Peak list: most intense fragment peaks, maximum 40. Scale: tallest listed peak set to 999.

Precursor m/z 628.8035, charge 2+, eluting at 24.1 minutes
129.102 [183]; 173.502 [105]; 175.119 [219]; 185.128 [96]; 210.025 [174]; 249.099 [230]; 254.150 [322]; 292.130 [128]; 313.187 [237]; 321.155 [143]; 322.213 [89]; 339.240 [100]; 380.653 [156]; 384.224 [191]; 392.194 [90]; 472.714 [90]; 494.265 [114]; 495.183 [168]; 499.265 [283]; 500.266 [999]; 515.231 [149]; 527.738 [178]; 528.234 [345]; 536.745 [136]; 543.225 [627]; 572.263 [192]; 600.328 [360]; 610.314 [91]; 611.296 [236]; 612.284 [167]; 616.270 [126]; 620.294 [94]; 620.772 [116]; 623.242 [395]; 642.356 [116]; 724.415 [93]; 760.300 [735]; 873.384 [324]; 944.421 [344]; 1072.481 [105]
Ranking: {"LAQALHQC[Carbamidomethyl]C[Carbamidomethyl]R": 0.99}
Mods: carbamidomethylation on C8 and carbamidomethylation on C9; Error: +0.8 ppm; Matched intensity: 42%; Protein: Receptor-interacting serine/threonine-protein kinase 1 (Ripk1, Q60855); Residues: 634-643; Organism: Mus musculus; Order taken from the database: none
Explained peaks: 175.12 = y1 | 185.13 = b2 | 313.19 = b3 | 380.65 = y5 2+ | 384.22 = b4 | 472.71 = y7 2+ | 495.18 = y3 | 528.23 = y8-NH3 2+ | 536.75 = y8 2+ | 572.26 = y9 2+ | 620.29 = parent-NH3 2+ | 623.24 = y4 | 760.30 = y5 | 873.38 = y6 | 944.42 = y7 | 1072.48 = y8

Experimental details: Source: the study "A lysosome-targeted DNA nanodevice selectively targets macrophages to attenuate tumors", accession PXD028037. Sample origin: Mus musculus. The proteins had been digested by trypsin. Spectra from Orbitrap Fusion Lumos, fragmentation method HCD.